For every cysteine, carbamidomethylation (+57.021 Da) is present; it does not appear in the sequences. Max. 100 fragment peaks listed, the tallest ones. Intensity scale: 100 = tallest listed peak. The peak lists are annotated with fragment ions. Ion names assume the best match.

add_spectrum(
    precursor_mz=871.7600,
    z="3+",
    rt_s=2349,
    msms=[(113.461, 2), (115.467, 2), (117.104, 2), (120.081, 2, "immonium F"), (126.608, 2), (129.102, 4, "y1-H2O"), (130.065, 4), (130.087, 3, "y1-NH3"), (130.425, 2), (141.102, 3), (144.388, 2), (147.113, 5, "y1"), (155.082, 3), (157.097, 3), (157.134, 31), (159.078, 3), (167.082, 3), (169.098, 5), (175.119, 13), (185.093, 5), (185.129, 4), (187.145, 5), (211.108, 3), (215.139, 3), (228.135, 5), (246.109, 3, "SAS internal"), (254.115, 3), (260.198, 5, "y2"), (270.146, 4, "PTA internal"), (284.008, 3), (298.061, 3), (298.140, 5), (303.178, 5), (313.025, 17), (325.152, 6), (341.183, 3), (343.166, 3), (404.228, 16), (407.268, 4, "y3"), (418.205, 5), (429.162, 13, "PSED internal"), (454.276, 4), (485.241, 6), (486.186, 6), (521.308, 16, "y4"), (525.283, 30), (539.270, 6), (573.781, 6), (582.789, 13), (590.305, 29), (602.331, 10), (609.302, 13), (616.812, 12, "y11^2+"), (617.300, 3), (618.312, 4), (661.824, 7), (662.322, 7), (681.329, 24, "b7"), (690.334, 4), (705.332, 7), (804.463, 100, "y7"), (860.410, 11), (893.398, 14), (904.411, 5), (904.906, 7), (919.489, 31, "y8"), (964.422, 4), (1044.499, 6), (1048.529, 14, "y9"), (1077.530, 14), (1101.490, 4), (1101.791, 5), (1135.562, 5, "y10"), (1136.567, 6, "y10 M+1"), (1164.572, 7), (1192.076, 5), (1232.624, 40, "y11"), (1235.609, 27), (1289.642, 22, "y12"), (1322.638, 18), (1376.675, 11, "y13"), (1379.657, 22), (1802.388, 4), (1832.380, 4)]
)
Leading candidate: [+42.0106]-AGEARPGPTAESASGPSEDPSVNFLK
Probability correct: 90%
Molecular formula: C111H173N31O42 | Calculated mass: 2612.2354 Da | Matched intensity: 40% | Bonds covered: 12 of 25 | Organism: Homo sapiens | Observed mass: 2612.258 Da

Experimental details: The sample was sourced from Homo sapiens. Digestion was done with trypsin. The fragments were produced by HCD.